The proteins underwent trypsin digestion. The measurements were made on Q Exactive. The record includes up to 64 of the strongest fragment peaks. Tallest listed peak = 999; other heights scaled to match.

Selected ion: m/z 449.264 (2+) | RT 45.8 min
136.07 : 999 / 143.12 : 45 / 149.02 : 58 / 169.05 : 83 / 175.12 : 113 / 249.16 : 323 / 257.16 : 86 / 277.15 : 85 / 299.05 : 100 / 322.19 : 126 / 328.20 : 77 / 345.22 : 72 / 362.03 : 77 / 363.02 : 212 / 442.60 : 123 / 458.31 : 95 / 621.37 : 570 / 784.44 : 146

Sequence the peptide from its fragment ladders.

Precursor at m/z 449.264 and 2+, hence neutral mass 896.513 Da.

Starting from water plus a proton (19.018), the y series reads from the C-terminus:
y1 175.12: +156.10 = R
y3 345.22: +170.10 = a gap consistent with A + V, or G + L/I
y4 458.31: +113.09 = L/I
y5 621.37: +163.06 = Y
y6 784.44: +163.07 = Y
Remaining mass between the last y ion and MH+: 113.08 = L/I

So far the sequence reads LYYL[170.10]R, with masses in place of the unread parts. Read L as L or I.

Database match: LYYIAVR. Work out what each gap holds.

The gap of 170.10 is AV, calculated 170.106.
The whole peptide comes to 896.512 Da, against 896.513 measured.

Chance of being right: 0.99
Annotated peaks:
| m/z | ion |
|---|---|
| 136.07 | Imm-Y |
| 175.12 | y1 |
| 249.16 | a2 |
| 257.16 | y2-NH3 |
| 277.15 | b2 |
| 328.20 | y3-NH3 |
| 345.22 | y3 |
| 458.31 | y4 |
| 621.37 | y5 |
| 784.44 | y6 |